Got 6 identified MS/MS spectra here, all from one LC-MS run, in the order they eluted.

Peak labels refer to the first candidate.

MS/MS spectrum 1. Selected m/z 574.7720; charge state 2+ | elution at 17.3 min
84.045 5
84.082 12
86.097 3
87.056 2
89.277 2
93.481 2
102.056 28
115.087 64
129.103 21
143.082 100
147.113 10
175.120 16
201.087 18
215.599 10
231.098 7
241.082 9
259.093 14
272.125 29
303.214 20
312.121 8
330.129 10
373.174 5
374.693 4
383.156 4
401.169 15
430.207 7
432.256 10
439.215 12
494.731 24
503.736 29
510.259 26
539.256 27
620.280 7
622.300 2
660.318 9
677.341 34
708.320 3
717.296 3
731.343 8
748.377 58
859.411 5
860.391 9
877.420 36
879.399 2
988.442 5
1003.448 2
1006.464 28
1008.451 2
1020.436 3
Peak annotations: 147.113 y1 +K; 303.214 y2 +R; 432.256 y3 +E; 677.341 y5 +NM; 748.377 y6 +A; 374.693 y6(2+); 877.420 y7 +E; 439.215 y7(2+); 1006.464 y8 +E; 503.736 y8(2+); 539.256 y9(2+) +A; 143.082 b2 +AA; 272.125 b3 +E; 401.169 b4 +E; 717.296 b7 +ANM; 129.103 y1-18; 660.318 y5-17; 859.411 y7-18; 860.391 y7-17; 430.207 y7-18(2+); 988.442 y8-18; 494.731 y8-18(2+); 383.156 b4-18; 115.087 a2; 373.174 a4; 201.087 internal AE; 231.098 internal EE-28; 241.082 internal EE-18; 259.093 internal EE; 312.121 internal AEE-18; 330.129 internal AEE; 84.045 immonium E-18; 84.082 immonium K-17; 87.056 immonium N; 102.056 immonium E
Proposed peptides:
1. AAEEANMERK | 0.99
Theoretical neutral mass: 1147.5292 Da
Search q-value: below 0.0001

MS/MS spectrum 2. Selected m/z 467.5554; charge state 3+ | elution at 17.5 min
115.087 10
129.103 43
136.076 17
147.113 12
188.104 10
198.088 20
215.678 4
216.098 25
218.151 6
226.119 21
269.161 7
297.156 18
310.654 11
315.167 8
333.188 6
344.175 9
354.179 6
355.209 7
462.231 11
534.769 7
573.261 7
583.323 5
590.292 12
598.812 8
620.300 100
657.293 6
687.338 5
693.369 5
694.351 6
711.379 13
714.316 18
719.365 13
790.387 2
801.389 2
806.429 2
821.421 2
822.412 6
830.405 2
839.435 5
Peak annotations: 333.188 y3 +ASR; 462.231 y4 +E; 590.292 y5 +Q; 687.338 y6 +P; 344.175 y6(2+); 801.389 y8 +GG; 657.293 b7; 714.316 b8 +G; 573.261 y5-17
Proposed peptides:
1. SSRDGPGGPQEASR | 0.90
Theoretical neutral mass: 1399.6440 Da
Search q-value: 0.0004

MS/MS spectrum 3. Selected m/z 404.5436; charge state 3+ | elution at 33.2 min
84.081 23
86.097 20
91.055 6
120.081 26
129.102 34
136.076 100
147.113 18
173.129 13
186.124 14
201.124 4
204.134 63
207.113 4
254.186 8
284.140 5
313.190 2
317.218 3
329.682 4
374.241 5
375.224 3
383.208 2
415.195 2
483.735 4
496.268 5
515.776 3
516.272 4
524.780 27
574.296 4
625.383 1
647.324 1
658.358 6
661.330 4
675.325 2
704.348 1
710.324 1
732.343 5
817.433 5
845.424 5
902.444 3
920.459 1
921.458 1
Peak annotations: 147.113 y1 +K; 204.134 y2 +G; 317.218 y3 +L; 374.241 y4 +G; 496.268 y9(2+); 524.780 y10(2+) +G; 710.324 b6; 129.102 y1-18; 186.124 y2-18; 515.776 y10-18(2+); 516.272 y10-17(2+); 84.081 immonium K-17; 86.097 immonium L/I; 120.081 immonium F; 136.076 immonium Y
Proposed peptides:
1. YGFREGQGLGK | 0.99
Theoretical neutral mass: 1210.6095 Da
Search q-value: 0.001

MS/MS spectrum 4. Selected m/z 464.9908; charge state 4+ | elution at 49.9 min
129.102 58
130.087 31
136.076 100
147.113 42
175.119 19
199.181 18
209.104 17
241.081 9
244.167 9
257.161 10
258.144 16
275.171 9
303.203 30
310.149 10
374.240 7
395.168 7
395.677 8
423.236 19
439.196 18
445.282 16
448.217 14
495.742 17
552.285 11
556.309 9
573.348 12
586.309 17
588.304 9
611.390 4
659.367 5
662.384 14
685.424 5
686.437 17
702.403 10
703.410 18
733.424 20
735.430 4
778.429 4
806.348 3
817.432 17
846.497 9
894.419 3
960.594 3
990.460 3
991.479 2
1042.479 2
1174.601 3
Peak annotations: 147.113 y1 +K; 275.171 y2 +Q; 374.240 y3 +V; 445.282 y4 +A; 1174.601 y10; 209.104 b2 +HA; 310.149 b3 +T; 423.236 b4 +I; 586.309 b5 +Y; 1042.479 b9; 129.102 y1-18; 130.087 y1-17; 257.161 y2-18; 258.144 y2-17; 556.309 y5-17; 448.217 b8-18(2+); 136.076 immonium Y
Proposed peptides:
1. HATIYPTEEELQAVQK | 0.99
Theoretical neutral mass: 1855.9316 Da
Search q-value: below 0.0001

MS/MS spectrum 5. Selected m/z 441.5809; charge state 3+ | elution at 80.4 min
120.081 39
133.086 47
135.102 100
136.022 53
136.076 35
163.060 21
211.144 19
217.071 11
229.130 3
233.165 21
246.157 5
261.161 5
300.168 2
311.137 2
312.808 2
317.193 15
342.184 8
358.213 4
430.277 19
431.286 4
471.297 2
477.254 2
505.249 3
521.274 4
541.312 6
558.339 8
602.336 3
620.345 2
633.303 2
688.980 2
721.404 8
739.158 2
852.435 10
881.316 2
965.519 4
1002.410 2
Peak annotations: 246.157 y2 +AR; 317.193 y3 +A; 430.277 y4 +L; 558.339 y5 +Q; 721.404 y6 +Y; 852.435 y7 +M; 965.519 y8 +L; 261.161 b2 +FL; 358.213 b3 +P; 471.297 b4 +L; 602.336 b5 +M; 229.130 y2-17; 300.168 y3-17; 541.312 y5-17; 233.165 a2; 342.184 internal PLM; 505.249 internal PLMY; 633.303 internal PLMYQ; 120.081 immonium F; 136.076 immonium Y
Proposed peptides:
1. FLPLMYQLAAR | 0.99
Theoretical neutral mass: 1321.7217 Da
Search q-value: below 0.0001

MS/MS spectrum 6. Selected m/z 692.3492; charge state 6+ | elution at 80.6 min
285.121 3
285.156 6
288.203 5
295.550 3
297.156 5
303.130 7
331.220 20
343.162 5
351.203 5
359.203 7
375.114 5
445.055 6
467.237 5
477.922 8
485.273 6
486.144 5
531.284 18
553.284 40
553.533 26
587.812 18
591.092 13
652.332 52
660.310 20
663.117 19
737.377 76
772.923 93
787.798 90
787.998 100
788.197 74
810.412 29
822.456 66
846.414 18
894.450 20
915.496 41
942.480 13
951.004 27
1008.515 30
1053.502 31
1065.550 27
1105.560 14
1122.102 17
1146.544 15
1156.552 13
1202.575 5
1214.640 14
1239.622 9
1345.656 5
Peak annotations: 331.220 y2 +RR; 467.237 y8(2+); 587.812 y10(2+) +IQ; 652.332 y11(2+) +E; 477.922 y12(3+) +K; 772.923 y13(2+) +L; 822.456 y14(2+) +V; 915.496 y15(2+) +W; 1065.550 y18(2+) +NDA; 303.130 b3 +SQS; 285.121 b3-18; 343.162 internal LND; 351.203 internal PGPV; 375.114 internal SDGD
Proposed peptides:
1. SQSDGDEKKPGPVMEHALLNDAWVLKEIQSTLEGDRR | 0.90
Theoretical neutral mass: 4148.0597 Da
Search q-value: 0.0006

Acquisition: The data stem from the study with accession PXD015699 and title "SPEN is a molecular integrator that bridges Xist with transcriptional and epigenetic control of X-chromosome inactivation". The biological material was derived from Mus musculus. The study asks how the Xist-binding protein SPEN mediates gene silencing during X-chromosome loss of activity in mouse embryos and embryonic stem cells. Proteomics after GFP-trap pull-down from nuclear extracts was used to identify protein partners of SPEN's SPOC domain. Recorded for this sample: material: nuclear extract; extract: GFP-trap immunoprecipitate. Proteins were subjected to digestion with trypsin. Fragmentation: HCD; instrument: Q Exactive HF-X.